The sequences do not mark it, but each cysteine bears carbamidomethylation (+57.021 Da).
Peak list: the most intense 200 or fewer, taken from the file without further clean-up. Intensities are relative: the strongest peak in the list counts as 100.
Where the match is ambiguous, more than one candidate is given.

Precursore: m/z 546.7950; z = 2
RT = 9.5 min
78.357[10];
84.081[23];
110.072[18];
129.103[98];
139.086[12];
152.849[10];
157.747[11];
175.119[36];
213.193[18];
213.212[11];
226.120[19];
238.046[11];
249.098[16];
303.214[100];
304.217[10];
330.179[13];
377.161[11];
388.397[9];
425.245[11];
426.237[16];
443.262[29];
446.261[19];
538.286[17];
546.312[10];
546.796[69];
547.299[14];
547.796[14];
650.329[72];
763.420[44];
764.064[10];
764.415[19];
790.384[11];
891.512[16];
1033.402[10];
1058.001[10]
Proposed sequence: SNKLTMDKR 99%
Mods: none | Chemical formula: C44H81N15O15S | Explained intensity: 62% | Backbone bonds with an ion: 5 of 8 | Source protein: Nebulin (Neb, A0A571BF58) | Position in protein: 1734-1742
Identified fragments:
84.08: Imm-K-NH3
175.12: y1
303.21: y2
304.22: y2 iso1
330.18: b3
425.25: b4-H2O
426.24: b4-NH3
443.26: b4
446.26: y7^2
538.29: p-NH3^2
546.80: p^2
547.30: p^2 iso1
547.80: p^2 iso2
650.33: y5
763.42: y6
790.38: b7
891.51: y7

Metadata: The sample was sourced from Mus musculus. Digestion was done with trypsin. The peptide ions were fragmented by HCD; the mass spectrometer was Q Exactive HF.